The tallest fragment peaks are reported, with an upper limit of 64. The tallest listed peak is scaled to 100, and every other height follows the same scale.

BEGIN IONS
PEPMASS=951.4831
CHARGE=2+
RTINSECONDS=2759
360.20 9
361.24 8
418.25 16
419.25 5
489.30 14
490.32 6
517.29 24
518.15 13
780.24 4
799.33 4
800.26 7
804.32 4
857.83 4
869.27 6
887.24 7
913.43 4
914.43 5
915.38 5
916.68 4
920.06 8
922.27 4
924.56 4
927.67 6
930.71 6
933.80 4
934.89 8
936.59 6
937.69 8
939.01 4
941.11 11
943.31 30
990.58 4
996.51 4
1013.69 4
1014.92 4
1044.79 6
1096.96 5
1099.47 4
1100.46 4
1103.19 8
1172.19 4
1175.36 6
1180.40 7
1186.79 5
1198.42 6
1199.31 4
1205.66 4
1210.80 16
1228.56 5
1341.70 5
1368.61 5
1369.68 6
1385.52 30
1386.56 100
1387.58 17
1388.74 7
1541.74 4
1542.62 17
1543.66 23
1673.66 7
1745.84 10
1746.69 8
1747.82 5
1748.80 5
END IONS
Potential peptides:
  [TMT6plex]-MGVPNANWQLSDANR | secure
Modified residues: a TMT 6/10/11-plex tag on the N-terminus | Calculated mass: 1900.9417 Da | Explained intensity: 29% | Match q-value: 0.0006 | Source protein: Phosphatidylinositol-3,5-bisphosphate 3-phosphatase MTMR6 (Mtmr6, Q8VE11) | Location: 137-151 | Protein's organism: Mus musculus | Stretches of unproven order: P4-A6, Q9-D12, A13-R15
Fragment ions: 360.20 is y3; 361.24 is b1; 418.25 is b2; 419.25 is b2 isotope; 489.30 is a3; 517.29 is b3; 799.33 is b6; 913.43 is b7; 943.31 is precursor-NH3++; 1099.47 is b8; 1368.61 is y12-NH3; 1385.52 is y12; 1541.74 is y14; 1542.62 is b12

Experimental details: Derived from Mus musculus. The study developed a mass spectrometric method to detect selenium incorporated into proteins in place of sulfur, focusing on thermogenic adipose tissue in mice. It examined facultative selenocysteine incorporation at cysteine sites such as UCP1 C253 and the effect of dietary selenium supplementation. Proteins were digested with trypsin. These are CID spectra acquired on LTQ Orbitrap Velos. Fragments were measured at unit resolution, so match them within 0.5 m/z.